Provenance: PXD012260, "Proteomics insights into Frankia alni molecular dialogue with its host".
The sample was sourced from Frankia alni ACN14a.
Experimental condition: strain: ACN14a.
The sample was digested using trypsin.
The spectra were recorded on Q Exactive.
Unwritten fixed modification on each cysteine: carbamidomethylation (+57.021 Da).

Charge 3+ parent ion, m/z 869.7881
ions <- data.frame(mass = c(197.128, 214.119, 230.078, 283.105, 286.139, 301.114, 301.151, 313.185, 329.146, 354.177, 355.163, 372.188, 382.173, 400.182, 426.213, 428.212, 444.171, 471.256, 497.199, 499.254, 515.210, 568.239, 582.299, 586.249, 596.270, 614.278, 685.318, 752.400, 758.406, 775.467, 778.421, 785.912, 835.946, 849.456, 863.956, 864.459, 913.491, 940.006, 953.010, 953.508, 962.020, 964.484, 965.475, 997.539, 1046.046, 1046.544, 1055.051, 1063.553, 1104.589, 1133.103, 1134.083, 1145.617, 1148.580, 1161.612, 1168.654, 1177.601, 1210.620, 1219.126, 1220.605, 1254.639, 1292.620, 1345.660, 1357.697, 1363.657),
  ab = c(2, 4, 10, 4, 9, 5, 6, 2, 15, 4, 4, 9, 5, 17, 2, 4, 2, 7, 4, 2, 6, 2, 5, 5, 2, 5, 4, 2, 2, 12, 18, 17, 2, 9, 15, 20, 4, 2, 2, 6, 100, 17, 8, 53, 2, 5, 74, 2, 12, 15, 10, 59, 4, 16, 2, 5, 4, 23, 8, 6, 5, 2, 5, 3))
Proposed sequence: VADGGVDAPVGVGRPDPSADTTLTALR, probability 0.99
Modifications: none; Theoretical neutral mass: 2606.3300 Da; Precursor error: +4.8 ppm; Explained intensity: 79%; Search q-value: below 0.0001; Order taken from the database: G11-V12, G13-R14, P15-D16, P17-D20, T21-R27
Assignments: 775.467 is y7 | 1145.617 is y11 | 1357.697 is y13 | 785.912 is y15²⁺ | 863.956 is y17²⁺ | 913.491 is y18²⁺ | 962.020 is y19²⁺ | 997.539 is y20²⁺ | 1055.051 is y21²⁺ | 1104.589 is y22²⁺ | 1133.103 is y23²⁺ | 1161.612 is y24²⁺ | 1219.126 is y25²⁺ | 1254.639 is y26²⁺ | 286.139 is b3 | 400.182 is b5 | 499.254 is b6 | 614.278 is b7 | 685.318 is b8 | 953.010 is y19-H2O²⁺ | 953.508 is y19-NH3²⁺ | 1046.046 is y21-H2O²⁺ | 1046.544 is y21-NH3²⁺ | 1210.620 is y25-NH3²⁺ | 382.173 is b5-H2O | 596.270 is b7-H2O | 372.188 is a5 | 471.256 is a6 | 197.128 is internal-PV | 214.119 is internal-GGV | 230.078 is internal-DGG | 301.114 is internal-ADGG | 313.185 is internal-VGVG | 329.146 is internal-DGGV | 864.459 is y17²⁺ M+1